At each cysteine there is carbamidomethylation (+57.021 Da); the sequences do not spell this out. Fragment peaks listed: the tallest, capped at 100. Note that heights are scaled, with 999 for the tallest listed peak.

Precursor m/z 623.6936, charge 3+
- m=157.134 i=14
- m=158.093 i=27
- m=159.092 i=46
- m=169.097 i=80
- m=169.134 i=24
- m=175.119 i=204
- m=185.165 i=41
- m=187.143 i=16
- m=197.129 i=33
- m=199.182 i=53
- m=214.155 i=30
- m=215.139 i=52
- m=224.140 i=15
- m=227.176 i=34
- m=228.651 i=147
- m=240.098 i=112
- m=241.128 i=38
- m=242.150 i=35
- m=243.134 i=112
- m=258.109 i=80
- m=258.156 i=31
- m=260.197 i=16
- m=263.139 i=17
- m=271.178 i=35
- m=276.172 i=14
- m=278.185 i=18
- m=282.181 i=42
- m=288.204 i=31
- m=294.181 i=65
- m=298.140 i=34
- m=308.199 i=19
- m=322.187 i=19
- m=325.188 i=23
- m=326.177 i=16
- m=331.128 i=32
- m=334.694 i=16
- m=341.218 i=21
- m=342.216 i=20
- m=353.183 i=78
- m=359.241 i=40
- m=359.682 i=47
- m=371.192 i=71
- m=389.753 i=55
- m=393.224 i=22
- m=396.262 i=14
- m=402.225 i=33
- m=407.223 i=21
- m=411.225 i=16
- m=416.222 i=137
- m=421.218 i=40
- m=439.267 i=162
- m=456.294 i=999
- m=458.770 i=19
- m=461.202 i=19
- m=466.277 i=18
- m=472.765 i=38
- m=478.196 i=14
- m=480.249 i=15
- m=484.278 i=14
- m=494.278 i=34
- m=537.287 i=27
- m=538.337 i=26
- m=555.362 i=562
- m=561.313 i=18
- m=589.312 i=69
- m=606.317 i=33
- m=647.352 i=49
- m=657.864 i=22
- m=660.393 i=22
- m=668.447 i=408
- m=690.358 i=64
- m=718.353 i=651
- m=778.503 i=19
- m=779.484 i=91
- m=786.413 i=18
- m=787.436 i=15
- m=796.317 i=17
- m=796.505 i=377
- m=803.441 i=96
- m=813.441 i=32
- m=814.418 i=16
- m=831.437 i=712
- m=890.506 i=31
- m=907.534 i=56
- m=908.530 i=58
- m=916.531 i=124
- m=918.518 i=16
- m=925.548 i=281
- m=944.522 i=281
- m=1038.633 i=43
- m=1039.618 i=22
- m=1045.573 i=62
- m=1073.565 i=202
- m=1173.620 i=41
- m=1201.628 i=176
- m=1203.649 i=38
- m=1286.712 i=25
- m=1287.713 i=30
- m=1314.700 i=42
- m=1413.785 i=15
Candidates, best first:
- TRYPAELLEQLVPAIR | 0.99
Formula: C85H141N23O24 | Theoretical neutral mass: 1868.0520 Da | Error: +3.7 ppm | Protein's organism: Bombyx mori | Order taken from the database: T1-R2, P4-A5
Fragment annotation: y_4 = 456.29 | b_7 = 831.44 | b_6 = 718.35 | y_5 = 555.36 | y_6 = 668.45 | y_7 = 796.51 | b_8 = 944.52 | y_8 = 925.55 | y_1 = 175.12 | b_9 = 1073.57 | b_10 = 1201.63 | y_4-NH3 = 439.27 | y_4^2+ = 228.65 | b_7^2+ = 416.22 | a_8 = 916.53 | internal EL = 243.13 | internal EQ-H2O = 240.10 | a_7 = 803.44 | y_7-NH3 = 779.48 | internal EQ = 258.11 | internal PA = 169.10 | internal LEQ-H2O = 353.18 | internal LEQ = 371.19 | b_5 = 589.31 | a_6 = 690.36 | a_9 = 1045.57 | y_8-NH3 = 908.53 | y_8-H2O = 907.53 | internal LL-CO = 199.18 | internal EL-CO = 215.14 | b_6^2+ = 359.68 | y_9 = 1038.63 | b_11 = 1314.70 | internal PAI = 282.18 | b_3 = 421.22 | y_3 = 359.24 | b_2-NH3 = 241.13 | b_8^2+ = 472.77 | y_2-NH3 = 271.18 | internal QL = 242.15 | internal PAE = 298.14 | internal LL = 227.18 | internal VP = 197.13 | b_2 = 258.16 | y_2 = 288.20 | internal QL-CO = 214.16 | a_11 M+1 = 1287.71 | b_9^2+ = 537.29 | y_1-NH3 = 158.09 | y_5-NH3 = 538.34 | a_11 = 1286.71 | internal VP-CO = 169.13 | a_3 = 393.22 | b_11^2+ = 657.86 | internal QLV = 341.22 | y_3-NH3 = 342.22 | internal YPAE = 461.20 | a_5 = 561.31 | y_5^2+ = 278.19 | internal PAEL = 411.23 | b_7-NH3 = 814.42 | b_12 = 1413.79 | internal LLEQ = 484.28

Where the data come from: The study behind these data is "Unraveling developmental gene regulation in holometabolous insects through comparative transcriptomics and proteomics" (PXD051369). The biological source of the sample is Bombyx mori. Digest: trypsin. Instrument: Orbitrap Exploris 480, HCD.